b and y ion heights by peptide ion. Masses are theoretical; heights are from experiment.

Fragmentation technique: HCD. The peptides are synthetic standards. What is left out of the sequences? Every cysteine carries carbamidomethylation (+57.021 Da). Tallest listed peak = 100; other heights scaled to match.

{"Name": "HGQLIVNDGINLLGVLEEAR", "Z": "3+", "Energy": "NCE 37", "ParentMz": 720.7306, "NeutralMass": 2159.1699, "ions": [[175.119,11,"y1"],[195.088,6,"b2"],[246.156,19,"y2"],[275.161,2,"b5++"],[323.146,8,"b3"],[324.695,2,"b6++"],[375.199,10,"y3"],[381.716,1,"b7++"],[436.230,20,"b4"],[439.230,4,"b8++"],[467.741,6,"b9++"],[504.241,14,"y4"],[524.283,2,"b10++"],[549.314,36,"b5"],[581.304,2,"b11++"],[617.325,27,"y5"],[637.846,14,"b12++"],[648.383,25,"b6"],[716.394,13,"y6"],[762.426,7,"b7"],[773.415,100,"y7"],[877.453,8,"b8"],[886.499,41,"y8"],[934.474,39,"b9"],[999.583,9,"y9"],[1047.558,11,"b10"],[1113.626,17,"y10"],[1161.601,19,"b11"],[1274.685,4,"b12"],[1283.732,1,"y12"],[1398.759,1,"y13"],[1444.791,1,"b14"]]}

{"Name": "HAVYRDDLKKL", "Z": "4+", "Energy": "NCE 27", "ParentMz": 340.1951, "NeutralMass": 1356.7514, "ions": [[132.102,5,"y1"],[209.103,20,"b2"],[251.192,70,"y4++"],[260.197,12,"y2"],[308.172,4,"b3"],[308.705,2,"y5++"],[314.172,3,"b5++"],[371.685,8,"b6++"],[383.892,2,"y9+++"],[388.292,40,"y3"],[409.560,8,"b10+++"],[429.199,100,"b7++"],[485.741,3,"b8++"],[525.801,4,"y8++"],[549.788,5,"b9++"],[575.335,3,"y9++"]]}

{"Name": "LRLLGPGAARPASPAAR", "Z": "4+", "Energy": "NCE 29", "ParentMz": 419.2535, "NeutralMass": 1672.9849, "ions": [[175.119,6,"y1"],[207.627,5,"y4++"],[246.156,1,"y2"],[270.192,5,"b2"],[277.195,1,"b5++"],[317.193,4,"y3"],[335.188,1,"y7++"],[342.193,3,"y11+++"],[374.544,30,"y12+++"],[383.277,7,"b3"],[393.551,1,"y13+++"],[413.238,1,"y8++"],[414.246,7,"y4"],[431.246,1,"y14+++"],[448.757,10,"y9++"],[484.275,19,"y10++"],[496.361,7,"b4"],[501.278,2,"y5"],[512.786,100,"y11++"],[520.974,3,"y16+++"],[553.382,48,"b5"],[561.312,16,"y12++"],[572.315,2,"y6"],[587.364,2,"b12++"],[589.823,10,"y13++"],[630.880,6,"b13++"],[669.368,8,"y7"],[707.456,2,"b7"]]}

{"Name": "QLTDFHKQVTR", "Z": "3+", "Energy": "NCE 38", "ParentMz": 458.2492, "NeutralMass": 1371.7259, "ions": [[175.119,39,"y1"],[242.150,2,"b2"],[276.167,16,"y2"],[316.198,4,"y5++"],[375.235,23,"y3"],[384.727,53,"y6++"],[458.262,30,"y7++"],[503.294,78,"y4"],[515.775,13,"y8++"],[566.299,20,"y9++"],[631.389,100,"y5"],[768.448,23,"y6"],[915.516,4,"y7"],[1030.543,1,"y8"]]}

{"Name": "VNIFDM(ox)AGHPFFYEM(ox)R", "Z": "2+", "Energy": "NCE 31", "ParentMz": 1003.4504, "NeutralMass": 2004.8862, "ions": [[175.119,13,"y1"],[214.119,80,"b2"],[322.154,19,"y2"],[327.203,38,"b3"],[451.197,8,"y3"],[571.758,5,"y8++"],[614.260,8,"y4"],[709.305,4,"y11++"],[807.371,5,"b7"],[840.353,5,"y13++"],[896.895,7,"y14++"],[1001.451,28,"b9"],[1005.450,100,"y7"],[1142.509,8,"y8"],[1199.530,23,"y9"],[1270.567,6,"y10"]]}

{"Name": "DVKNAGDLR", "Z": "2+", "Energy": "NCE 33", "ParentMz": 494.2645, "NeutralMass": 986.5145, "ions": [[175.119,12,"y1"],[215.103,4,"b2"],[229.124,3,"b4++"],[288.203,30,"y2"],[343.198,1,"b3"],[387.217,41,"y7++"],[403.230,1,"y3"],[436.751,20,"y8++"],[457.241,4,"b4"],[460.251,17,"y4"],[528.278,2,"b5"],[531.289,34,"y5"],[585.299,1,"b6"],[645.331,100,"y6"],[700.326,2,"b7"],[773.426,28,"y7"]]}

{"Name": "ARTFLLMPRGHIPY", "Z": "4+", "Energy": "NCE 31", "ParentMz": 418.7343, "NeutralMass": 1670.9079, "ions": [[182.081,5,"y1"],[228.146,8,"b2"],[279.134,100,"y2"],[295.176,1,"b5++"],[329.193,14,"b3"],[392.218,2,"y3"],[465.268,1,"b12+++"],[476.262,50,"b4"],[485.750,4,"y8++"],[542.292,5,"y9++"],[543.816,1,"b9++"],[572.326,1,"b10++"],[589.346,15,"b5"],[598.834,1,"y10++"],[640.856,6,"b11++"],[697.398,1,"b12++"],[702.430,4,"b6"],[833.470,1,"b7"],[839.452,8,"y7"],[970.493,1,"y8"]]}

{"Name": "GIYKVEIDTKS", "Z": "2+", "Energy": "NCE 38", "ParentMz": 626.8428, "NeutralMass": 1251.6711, "ions": [[106.050,5,"y1"],[171.113,46,"b2"],[234.145,100,"y2"],[334.176,37,"b3"],[335.193,93,"y3"],[450.219,33,"y4"],[460.258,11,"y8++"],[462.271,20,"b4"],[541.790,7,"y9++"],[561.340,82,"b5"],[563.304,26,"y5"],[690.382,51,"b6"],[692.346,27,"y6"],[791.415,44,"y7"],[803.466,12,"b7"],[918.493,15,"b8"],[919.509,28,"y8"],[1019.541,4,"b9"],[1082.573,17,"y9"]]}

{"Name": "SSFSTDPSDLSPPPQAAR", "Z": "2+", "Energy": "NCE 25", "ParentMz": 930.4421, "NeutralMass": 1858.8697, "ions": [[618.323,12,"y12++"],[625.246,19,"b6"],[639.357,11,"y6"],[736.410,100,"y7"],[823.442,32,"y8"],[843.410,9,"y16++"],[936.526,10,"y9"],[1037.442,17,"b10"],[1124.474,22,"b11"],[1235.638,64,"y12"],[1350.665,19,"y13"]]}

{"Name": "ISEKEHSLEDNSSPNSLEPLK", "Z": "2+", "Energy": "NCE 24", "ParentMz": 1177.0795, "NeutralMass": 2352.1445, "ions": [[357.250,41,"y3"],[458.261,4,"b4"],[486.292,11,"y4"],[587.304,7,"b5"],[686.408,3,"y6"],[724.362,13,"b6"],[811.394,7,"b7"],[883.931,4,"y16++"],[897.504,13,"y8"],[924.479,8,"b8"],[948.453,2,"y17++"],[984.536,7,"y9"],[998.958,15,"b18++"],[1012.500,15,"y18++"],[1047.485,2,"b19++"],[1053.521,9,"b9"],[1071.568,5,"y10"],[1077.021,6,"y19++"],[1104.027,18,"b20++"],[1120.537,3,"y20++"],[1168.548,100,"b10"],[1185.611,21,"y11"],[1282.591,4,"b11"],[1300.638,13,"y12"],[1369.623,5,"b12"],[1429.681,9,"y13"],[1456.655,6,"b13"],[1542.765,4,"y14"],[1629.797,11,"y15"],[1766.856,8,"y16"],[1867.867,6,"b17"],[1895.898,4,"y17"],[1996.909,15,"b18"]]}

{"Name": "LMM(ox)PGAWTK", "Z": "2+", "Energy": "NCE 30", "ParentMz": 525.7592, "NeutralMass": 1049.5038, "ions": [[147.113,17,"y1"],[245.132,16,"b2"],[248.160,6,"y2"],[330.179,5,"y6++"],[392.167,12,"b3"],[403.697,10,"y7++"],[434.240,8,"y3"],[469.217,6,"y8++"],[505.277,2,"y4"],[562.298,7,"y5"],[659.351,100,"y6"],[806.387,22,"y7"],[937.427,15,"y8"]]}

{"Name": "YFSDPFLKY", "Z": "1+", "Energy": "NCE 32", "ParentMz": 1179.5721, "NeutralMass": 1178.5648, "ions": [[310.176,50,"y2"],[311.139,29,"b2"],[398.171,3,"b3"],[423.260,23,"y3"],[513.198,32,"b4"],[570.329,7,"y4"],[610.251,18,"b5"],[667.381,100,"y5"],[757.319,33,"b6"],[782.408,5,"y6"],[869.440,4,"y7"],[870.403,34,"b7"],[998.498,7,"b8"],[1016.509,8,"y8"]]}